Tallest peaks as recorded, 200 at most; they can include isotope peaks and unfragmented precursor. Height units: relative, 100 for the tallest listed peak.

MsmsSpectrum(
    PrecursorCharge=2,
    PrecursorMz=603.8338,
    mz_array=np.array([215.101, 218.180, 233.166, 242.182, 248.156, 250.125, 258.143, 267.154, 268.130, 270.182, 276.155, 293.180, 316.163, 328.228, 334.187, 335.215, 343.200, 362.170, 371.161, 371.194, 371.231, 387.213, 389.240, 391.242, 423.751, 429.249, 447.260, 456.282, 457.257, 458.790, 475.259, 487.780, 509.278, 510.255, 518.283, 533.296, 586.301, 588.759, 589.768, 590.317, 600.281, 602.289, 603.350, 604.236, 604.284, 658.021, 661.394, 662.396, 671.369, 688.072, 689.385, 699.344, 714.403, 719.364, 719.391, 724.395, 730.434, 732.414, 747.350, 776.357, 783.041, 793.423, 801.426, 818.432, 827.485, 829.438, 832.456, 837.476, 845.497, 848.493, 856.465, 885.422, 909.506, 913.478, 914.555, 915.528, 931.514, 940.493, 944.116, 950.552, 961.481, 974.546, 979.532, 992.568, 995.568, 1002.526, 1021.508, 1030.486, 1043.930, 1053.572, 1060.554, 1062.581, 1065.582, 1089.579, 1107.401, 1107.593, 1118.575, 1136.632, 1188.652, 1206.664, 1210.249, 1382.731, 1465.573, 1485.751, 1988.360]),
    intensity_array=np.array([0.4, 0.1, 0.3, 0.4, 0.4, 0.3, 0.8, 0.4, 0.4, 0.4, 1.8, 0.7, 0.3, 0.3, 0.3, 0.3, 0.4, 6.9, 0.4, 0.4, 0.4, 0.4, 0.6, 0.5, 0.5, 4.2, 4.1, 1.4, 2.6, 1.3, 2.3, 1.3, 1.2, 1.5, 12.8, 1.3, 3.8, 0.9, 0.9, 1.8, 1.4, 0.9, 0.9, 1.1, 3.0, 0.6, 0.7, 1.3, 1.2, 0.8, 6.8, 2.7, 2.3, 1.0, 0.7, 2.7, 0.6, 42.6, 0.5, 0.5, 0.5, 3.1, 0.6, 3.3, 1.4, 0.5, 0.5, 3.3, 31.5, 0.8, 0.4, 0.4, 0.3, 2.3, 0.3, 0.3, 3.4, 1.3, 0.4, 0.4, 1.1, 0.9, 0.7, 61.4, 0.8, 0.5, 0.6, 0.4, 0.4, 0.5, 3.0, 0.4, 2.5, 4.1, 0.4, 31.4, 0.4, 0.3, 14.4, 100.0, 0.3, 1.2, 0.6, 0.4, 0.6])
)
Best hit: VDFLK(+86.04)EIEK (high)
Calculated monoisotopic mass: 1205.6544 Da
Precursor error: -1.1 ppm
Intensity explained: 79%
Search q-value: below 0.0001
Protein: Leucine--tRNA ligase, cytoplasmic (Lars1, Q8BMJ2)
Protein positions: 10-18
Protein's organism: Mus musculus
Observed mass: 1205.653 Da
Order not fixed by the main ion series: none
Annotation: 215.101 b2; 258.143 y2-H2O; 276.155 y2; 362.170 b3; 371.231 y3-H2O; 389.240 y3; 447.260 a4; 457.257 b7-H2O++; 475.259 b4; 487.780 y7-H2O++; 518.283 y4; 590.317 DFLK(+86.04) internal; 661.394 a5; 689.385 b5; 714.403 y5-H2O; 732.414 y5; 818.432 b6; 827.485 y6-H2O; 845.497 y6; 931.514 b7; 974.546 y7-H2O; 992.568 y7; 1060.554 b8; 1089.579 y8-H2O; 1107.593 y8; 1206.664 prec

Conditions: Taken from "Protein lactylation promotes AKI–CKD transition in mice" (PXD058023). Origin (species): Mus musculus. Recorded for this sample: material: kidney. Peptides were generated by digestion with trypsin. Tandem mass spectra were obtained on timsTOF Pro. Fragment peaks have been charge-reduced to 1+ wherever their charge could be determined.